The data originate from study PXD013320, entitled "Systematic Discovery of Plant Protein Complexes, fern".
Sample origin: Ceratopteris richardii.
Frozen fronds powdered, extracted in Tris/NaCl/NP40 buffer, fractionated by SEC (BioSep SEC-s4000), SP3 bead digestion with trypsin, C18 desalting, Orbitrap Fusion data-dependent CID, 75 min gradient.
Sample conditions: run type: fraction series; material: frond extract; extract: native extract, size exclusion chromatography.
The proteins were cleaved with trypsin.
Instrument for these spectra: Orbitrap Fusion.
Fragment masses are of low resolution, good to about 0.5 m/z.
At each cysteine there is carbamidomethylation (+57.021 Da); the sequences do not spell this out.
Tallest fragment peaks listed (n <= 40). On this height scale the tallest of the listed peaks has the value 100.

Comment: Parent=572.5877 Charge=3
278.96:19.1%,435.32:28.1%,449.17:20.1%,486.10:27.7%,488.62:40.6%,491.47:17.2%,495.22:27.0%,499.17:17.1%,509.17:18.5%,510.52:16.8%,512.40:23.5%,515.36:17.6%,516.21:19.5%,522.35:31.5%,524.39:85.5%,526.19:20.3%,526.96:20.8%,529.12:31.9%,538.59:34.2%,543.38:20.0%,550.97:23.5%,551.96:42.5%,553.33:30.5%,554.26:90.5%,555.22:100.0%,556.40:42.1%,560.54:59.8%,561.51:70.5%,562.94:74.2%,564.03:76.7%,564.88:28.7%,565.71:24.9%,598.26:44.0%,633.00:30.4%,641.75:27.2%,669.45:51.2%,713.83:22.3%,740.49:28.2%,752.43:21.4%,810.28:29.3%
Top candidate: HM[Oxidation]DQLDGYAFSYPR, highly likely, 90%
Modified residues: oxidation on M2; Bonds covered: 5 of 13; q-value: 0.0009; From protein: PsbP C-terminal domain-containing protein (KP509_27G030500, A0A8T2RHN6); Protein's organism: Ceratopteris richardii; Measured neutral mass: 1714.741 Da
Fragment annotation:
mz,ion
435.32,y3
522.35,y4
669.45,y5
740.49,y6
538.59,y9 2+
488.62,b8 2+
524.39,b9 2+
515.36,b9-H2O 2+